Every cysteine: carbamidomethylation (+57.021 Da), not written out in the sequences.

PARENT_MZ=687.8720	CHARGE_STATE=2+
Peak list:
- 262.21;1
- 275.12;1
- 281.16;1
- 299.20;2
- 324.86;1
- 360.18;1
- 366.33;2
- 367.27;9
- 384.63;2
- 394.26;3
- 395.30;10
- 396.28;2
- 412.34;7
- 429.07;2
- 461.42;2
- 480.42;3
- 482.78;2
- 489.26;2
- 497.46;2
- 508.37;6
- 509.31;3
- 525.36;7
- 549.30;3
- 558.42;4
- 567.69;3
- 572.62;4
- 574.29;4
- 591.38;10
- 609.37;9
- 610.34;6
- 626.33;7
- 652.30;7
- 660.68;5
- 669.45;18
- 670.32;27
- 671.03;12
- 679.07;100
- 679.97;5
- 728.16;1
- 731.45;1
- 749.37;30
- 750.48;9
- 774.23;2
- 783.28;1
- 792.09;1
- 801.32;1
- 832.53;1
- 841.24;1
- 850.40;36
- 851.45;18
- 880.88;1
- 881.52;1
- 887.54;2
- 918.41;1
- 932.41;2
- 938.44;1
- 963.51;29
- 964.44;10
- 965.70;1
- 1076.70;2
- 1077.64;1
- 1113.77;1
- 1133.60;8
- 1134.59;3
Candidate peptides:
- QIGIITPYEGQR (prob. 99%)
Mods: none; Monoisotopic mass: 1373.7303 Da; Protein: Regulator of nonsense transcripts 1 (UPF1, Q92900); Organism: Homo sapiens; Measured neutral mass: 1373.729 Da; Specificity: one end was not made by the enzyme; Order not shown by the fragments: Q1-I2, G10-R12
Assigned peaks:
| m/z | ion |
|---|---|
| 299.20 | b3 |
| 360.18 | y3 |
| 394.26 | b4-H2O |
| 395.30 | b4-NH3 |
| 396.28 | b4-NH3 isotope |
| 412.34 | b4 |
| 489.26 | y4 |
| 497.46 | a5 |
| 508.37 | b5-NH3 |
| 509.31 | b5-NH3 isotope |
| 525.36 | b5 |
| 558.42 | y10-H2O++ |
| 609.37 | b6-NH3 |
| 626.33 | b6 |
| 652.30 | y5 |
| 679.07 | precursor-H2O++ |
| 749.37 | y6 |
| 750.48 | y6 isotope |
| 850.40 | y7 |
| 851.45 | y7 isotope |
| 963.51 | y8 |
| 964.44 | y8 isotope |
| 1133.60 | y10 |
| 1134.59 | y10 isotope |

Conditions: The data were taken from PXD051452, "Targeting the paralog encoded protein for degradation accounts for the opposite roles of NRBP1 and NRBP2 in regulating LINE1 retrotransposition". The origin of the sample is Homo sapiens. Recorded for this sample: strain: MCF-7; material: cells; extract: immunoprecipitate, in-gel trypsin digest. Peptides were generated by digestion with trypsin. Fragment tolerance: 0.5 m/z.